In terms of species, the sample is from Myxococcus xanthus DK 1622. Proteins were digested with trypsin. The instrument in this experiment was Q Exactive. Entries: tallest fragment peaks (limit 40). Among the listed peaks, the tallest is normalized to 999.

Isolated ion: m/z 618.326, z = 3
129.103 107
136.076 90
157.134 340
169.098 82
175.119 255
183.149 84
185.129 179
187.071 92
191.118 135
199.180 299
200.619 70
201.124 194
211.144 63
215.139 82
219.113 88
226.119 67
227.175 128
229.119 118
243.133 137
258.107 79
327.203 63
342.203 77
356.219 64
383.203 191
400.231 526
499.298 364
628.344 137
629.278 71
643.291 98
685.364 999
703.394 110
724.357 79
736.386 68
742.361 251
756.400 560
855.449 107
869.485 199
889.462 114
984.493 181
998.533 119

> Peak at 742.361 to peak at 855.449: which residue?
Gap 113.088: leucine or isoleucine (L/I), residue mass 113.084.

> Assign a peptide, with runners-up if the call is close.
LLEDGDVLELAGEVPQR (confidence 99%)

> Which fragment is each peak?
int(LA-CO) (157.134) | y1 (175.119) | int(LA) (185.129) | int(GE) (187.071) | a2 (199.180) | y3(2+) (200.619) | int(EV-CO) (201.124) | int(LE-CO) (215.139) | int(PQ) (226.119) | b2 (227.175) | int(EV) (229.119) | int(LE) (243.133) | int(AGE) (258.107) | int(VLE) (342.203) | b3 (356.219) | y3-NH3 (383.203) | y3 (400.231) | y4 (499.298) | y5 (628.344) | b6 (643.291) | y6 (685.364) | b7-H2O (724.357) | b7 (742.361) | y7 (756.400) | b8 (855.449) | y8 (869.485) | b9 (984.493) | y9 (998.533)

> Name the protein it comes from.
Metallo-beta-lactamase family protein (MXAN_5949, Q1CZT7), residues 161 to 177.

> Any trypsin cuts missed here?
No site was missed.